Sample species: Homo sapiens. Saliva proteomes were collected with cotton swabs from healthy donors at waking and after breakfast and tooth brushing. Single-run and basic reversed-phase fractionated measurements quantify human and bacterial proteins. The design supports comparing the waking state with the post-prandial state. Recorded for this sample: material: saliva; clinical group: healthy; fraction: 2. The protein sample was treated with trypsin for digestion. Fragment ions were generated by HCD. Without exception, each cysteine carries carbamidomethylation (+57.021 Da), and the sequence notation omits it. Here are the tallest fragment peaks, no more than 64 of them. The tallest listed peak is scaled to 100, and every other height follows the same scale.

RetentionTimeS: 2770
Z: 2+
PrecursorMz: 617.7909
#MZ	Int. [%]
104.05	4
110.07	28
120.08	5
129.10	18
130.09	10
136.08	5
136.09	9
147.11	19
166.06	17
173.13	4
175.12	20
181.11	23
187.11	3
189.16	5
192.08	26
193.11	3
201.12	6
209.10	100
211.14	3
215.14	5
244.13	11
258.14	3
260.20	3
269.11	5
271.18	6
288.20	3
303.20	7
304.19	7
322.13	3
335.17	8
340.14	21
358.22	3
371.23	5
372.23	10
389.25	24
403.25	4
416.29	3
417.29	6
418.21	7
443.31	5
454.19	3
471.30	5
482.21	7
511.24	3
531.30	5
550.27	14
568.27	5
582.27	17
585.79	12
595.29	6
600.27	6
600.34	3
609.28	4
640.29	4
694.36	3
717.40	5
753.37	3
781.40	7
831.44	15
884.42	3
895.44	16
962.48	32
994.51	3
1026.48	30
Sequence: AHMNSVLM[+15.9949]GMK - 0.95
Theoretical neutral mass: 1233.5668 Da | Explained intensity: 65% | Source protein: Charged multivesicular body protein 3 (CHMP3, Q9Y3E7) | Neutral mass: 1233.567 Da | Residues whose order the peaks leave open: G9-M10
Interpreted peaks:
y1 147.11
y3 335.17
y4 482.21
y5 595.29
y6 694.36
y7 781.40
y8 895.44
y9 1026.48
y10^2 582.27
b2 209.10
b3 340.14
b4 454.19
b6 640.29
b7 753.37
y1-18 129.10
y1-17 130.09
y4-64 418.21
y5-64 531.30
y7-64 717.40
y8-64 831.44
y9-64 962.48
y10-64^2 550.27
b3-18 322.13
a2 181.11
p-64^2 585.79
p-17^2 609.28
int. SV 187.11
int. HM 269.11
imm(M) 104.05
imm(H) 110.07